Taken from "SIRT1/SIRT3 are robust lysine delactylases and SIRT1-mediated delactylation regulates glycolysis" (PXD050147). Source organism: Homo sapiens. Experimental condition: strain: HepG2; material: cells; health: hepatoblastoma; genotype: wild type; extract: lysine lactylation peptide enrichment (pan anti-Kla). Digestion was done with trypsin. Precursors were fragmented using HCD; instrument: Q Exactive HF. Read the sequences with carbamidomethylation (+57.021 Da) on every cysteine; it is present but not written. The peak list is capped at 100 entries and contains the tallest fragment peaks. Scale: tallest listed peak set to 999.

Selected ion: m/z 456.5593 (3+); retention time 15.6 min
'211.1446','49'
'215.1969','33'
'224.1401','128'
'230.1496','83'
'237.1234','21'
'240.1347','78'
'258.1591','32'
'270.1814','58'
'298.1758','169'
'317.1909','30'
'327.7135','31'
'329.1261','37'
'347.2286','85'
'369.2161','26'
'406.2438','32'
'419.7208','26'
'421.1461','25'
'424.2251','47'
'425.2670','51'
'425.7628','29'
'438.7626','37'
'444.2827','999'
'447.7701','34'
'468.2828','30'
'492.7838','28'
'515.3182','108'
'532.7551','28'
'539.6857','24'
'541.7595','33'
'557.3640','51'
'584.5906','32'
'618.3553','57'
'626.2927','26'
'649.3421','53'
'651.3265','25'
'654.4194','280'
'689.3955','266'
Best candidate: VWEDGEHPAK[Lactyl]K (30%); alternatively VWEDGEHPAKK[Lactyl] (10%)
Positional isomers that this scan does not fully resolve.
Peak identities (best match): 347.2286 [y2], 515.3182 [y4], 258.1591 [y4²⁺], 419.7208 [y7²⁺], 541.7595 [y9²⁺], 532.7551 [y9-H2O²⁺]